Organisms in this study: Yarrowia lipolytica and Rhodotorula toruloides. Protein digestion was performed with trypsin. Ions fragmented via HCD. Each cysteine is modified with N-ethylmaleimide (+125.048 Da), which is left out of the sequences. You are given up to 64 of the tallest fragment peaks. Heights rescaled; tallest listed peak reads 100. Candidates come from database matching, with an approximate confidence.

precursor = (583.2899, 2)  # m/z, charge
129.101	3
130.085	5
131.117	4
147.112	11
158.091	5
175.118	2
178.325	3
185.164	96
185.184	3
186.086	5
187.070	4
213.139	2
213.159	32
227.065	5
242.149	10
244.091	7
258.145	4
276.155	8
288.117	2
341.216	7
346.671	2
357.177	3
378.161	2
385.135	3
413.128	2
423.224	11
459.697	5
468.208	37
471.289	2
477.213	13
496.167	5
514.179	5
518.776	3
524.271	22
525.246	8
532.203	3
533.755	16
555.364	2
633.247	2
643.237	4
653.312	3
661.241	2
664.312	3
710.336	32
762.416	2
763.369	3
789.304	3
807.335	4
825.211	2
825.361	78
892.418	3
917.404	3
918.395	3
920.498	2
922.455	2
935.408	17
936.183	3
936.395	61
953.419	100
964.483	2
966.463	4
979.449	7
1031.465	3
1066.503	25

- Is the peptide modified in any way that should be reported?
  Negative.

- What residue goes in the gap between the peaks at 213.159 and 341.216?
  Gap of 128.057 observed, consistent with residue mass 128.059 for glutamine (Q).

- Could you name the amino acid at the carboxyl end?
  That is lysine (K).

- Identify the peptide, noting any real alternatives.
  VLQDGETFEK [very strong, 99%]

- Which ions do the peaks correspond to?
  129.101 is y1-H2O, 130.085 is y1-NH3, 147.112 is y1, 185.164 is a2, 187.070 is GE internal, 213.159 is b2, 242.149 is LQ internal, 244.091 is QD internal, 258.145 is y2-H2O, 276.155 is y2, 288.117 is GET internal, 341.216 is b3, 357.177 is LQD internal, 423.224 is y3, 468.208 is y8-H2O^2, 477.213 is y8^2, 524.271 is y4, 525.246 is y9-NH3^2, 533.755 is y9^2, 653.312 is y5, 710.336 is y6, 825.361 is y7, 935.408 is y8-H2O, 936.395 is y8-NH3, 953.419 is y8, 1066.503 is y9

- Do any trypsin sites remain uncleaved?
  No missed cleavages.

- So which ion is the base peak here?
  The m/z 953.419 peak is y8, meaning the last 8 residues (QDGETFEK), charge 1+.